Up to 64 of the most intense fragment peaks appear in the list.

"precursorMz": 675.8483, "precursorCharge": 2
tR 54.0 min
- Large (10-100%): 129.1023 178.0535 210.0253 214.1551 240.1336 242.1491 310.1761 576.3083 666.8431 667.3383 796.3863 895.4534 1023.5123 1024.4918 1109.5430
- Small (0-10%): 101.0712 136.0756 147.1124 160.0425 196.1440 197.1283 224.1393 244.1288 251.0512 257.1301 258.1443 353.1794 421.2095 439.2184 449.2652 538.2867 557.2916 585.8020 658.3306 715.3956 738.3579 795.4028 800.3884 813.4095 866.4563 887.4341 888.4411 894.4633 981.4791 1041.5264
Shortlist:
  QLQDKAEVEKY - 0.99
Elemental formula: C59H95N15O21
Monoisotopic mass: 1349.6827 Da
Cleavages seen: 8 of 10
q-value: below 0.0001
Species: Pseudomonas aeruginosa
Precursor neutral mass: 1349.682 Da
Ions assigned:
101.0712 a1
136.0756 immonium Y
214.1551 a2
224.1393 b2-H2O
240.1336 internal-EK-H2O
242.1491 b2
244.1288 internal-DK
258.1443 internal-EK
310.1761 y2
353.1794 b3-NH3
421.2095 y3-H2O
439.2184 y3
538.2867 y4
576.3083 b10-H2O(2+)
666.8431 precursor-H2O(2+)
667.3383 y5
738.3579 y6
795.4028 b7-H2O
796.3863 b7-NH3
813.4095 b7
866.4563 y7
894.4633 b8-H2O
895.4534 b8-NH3
981.4791 y8
1023.5123 b9-H2O
1024.4918 b9-NH3
1041.5264 b9
1109.5430 y9

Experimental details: The sample was obtained from Pseudomonas aeruginosa PAO1. Conditions of this sample: strain: PAO1; material: cell lysate; medium: iron-starvation medium. Peptides were produced with trypsin as the protease. The experiment used Q Exactive as its mass spectrometer.